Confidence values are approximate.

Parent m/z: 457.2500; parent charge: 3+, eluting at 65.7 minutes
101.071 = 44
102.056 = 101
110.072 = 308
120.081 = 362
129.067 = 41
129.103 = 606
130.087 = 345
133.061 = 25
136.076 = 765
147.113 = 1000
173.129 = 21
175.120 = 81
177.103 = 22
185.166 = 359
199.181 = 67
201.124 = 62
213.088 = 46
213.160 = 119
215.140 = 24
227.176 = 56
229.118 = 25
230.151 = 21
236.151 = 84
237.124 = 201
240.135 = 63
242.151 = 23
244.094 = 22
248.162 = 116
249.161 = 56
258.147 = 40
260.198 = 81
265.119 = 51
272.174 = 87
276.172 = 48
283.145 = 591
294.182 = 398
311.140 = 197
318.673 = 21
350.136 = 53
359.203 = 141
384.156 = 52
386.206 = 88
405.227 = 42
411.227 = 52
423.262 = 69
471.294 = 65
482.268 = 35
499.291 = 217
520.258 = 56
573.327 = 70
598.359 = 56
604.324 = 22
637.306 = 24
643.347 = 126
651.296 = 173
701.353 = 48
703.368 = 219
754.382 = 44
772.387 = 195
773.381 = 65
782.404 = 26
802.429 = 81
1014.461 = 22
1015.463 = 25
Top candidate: KEQIVEGYYLK
Match probability: 0.99
Modified residues: none; Monoisotopic mass: 1368.7289 Da; Matched intensity: 47%; Organism: Homo sapiens; Observed mass: 1368.728 Da
Fragment annotation: 147.11 y1 | 136.08 Imm-Y | 129.10 y1-H2O | 130.09 y1-NH3 | 499.29 b4 | 772.39 y6 | 643.35 y5 | 102.06 Imm-E | 386.21 b3 | 260.20 y2 | 423.26 y3 | 471.29 a4 | 240.14 b2-H2O | 598.36 b5 | 350.14 internal EGY | 384.16 internal GYY | 101.07 Imm-Q | 754.38 y6-H2O | 258.15 b2 | 482.27 b4-NH3 | 230.15 a2

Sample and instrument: Biological source: Homo sapiens. Proteins were cut into peptides with trypsin. Fragmentation was carried out by HCD.